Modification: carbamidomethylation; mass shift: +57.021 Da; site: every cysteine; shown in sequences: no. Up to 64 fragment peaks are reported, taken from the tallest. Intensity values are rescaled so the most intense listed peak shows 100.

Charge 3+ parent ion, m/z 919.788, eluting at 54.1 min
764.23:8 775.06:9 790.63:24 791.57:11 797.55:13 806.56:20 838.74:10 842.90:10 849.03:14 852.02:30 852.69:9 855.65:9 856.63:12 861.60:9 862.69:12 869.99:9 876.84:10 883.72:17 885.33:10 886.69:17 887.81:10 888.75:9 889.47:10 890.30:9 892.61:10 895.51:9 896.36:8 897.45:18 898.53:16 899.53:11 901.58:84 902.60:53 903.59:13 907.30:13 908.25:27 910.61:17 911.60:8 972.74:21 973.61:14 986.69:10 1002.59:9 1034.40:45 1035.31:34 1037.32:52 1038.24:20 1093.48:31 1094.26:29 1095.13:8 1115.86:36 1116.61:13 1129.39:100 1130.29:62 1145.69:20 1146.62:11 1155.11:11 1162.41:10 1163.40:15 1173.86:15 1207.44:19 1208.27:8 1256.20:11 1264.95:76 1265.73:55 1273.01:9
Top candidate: TQDGVALEIQPLNSQEGLDSEEKEK
Chance of being right: 0.90
Runners-up: none
Chemical formula: C115H189N31O47
Backbone bonds with an ion: 9 of 24
Observed mass: 2756.342 Da
Residues whose order the peaks leave open: T1-Q2, G4-V5, I9-Q10, P11-Q15, G17-K25
Matched peaks:
764.23 8 unknown
775.06 9 unknown
790.63 24 unknown
791.57 11 unknown
797.55 13 unknown
806.56 20 unknown
838.74 10 unknown
842.90 10 unknown
849.03 14 unknown
852.02 30 y15²⁺
852.69 9 unknown
855.65 9 unknown
856.63 12 unknown
861.60 9 unknown
862.69 12 b16²⁺
869.99 9 unknown
876.84 10 unknown
883.72 17 unknown
885.33 10 unknown
886.69 17 unknown
887.81 10 unknown
888.75 9 unknown
889.47 10 unknown
890.30 9 unknown
892.61 10 unknown
895.51 9 unknown
896.36 8 unknown
897.45 18 unknown
898.53 16 unknown
899.53 11 unknown
901.58 84 unknown
902.60 53 unknown
903.59 13 unknown
907.30 13 unknown
908.25 27 unknown
910.61 17 unknown
911.60 8 unknown
972.74 21 y17²⁺
973.61 14 unknown
986.69 10 unknown
1002.59 9 unknown
1034.40 45 y9
1035.31 34 y9 isotope
1037.32 52 y18²⁺
1038.24 20 unknown
1093.48 31 y19²⁺
1094.26 29 unknown
1095.13 8 unknown
1115.86 36 unknown
1116.61 13 unknown
1129.39 100 y20²⁺
1130.29 62 unknown
1145.69 20 unknown
1146.62 11 unknown
1155.11 11 unknown
1162.41 10 unknown
1163.40 15 y10
1173.86 15 unknown
1207.44 19 y22²⁺
1208.27 8 unknown
1256.20 11 unknown
1264.95 76 y23²⁺
1265.73 55 unknown
1273.01 9 unknown

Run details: The sample originates from Rattus norvegicus. Conditions of this sample: material: neonatal rat cardiomyocytes, membrane protein fraction. The proteins had been digested by trypsin. Instrument for these spectra: Orbitrap Fusion Lumos. Fragment tolerance: 0.5 m/z.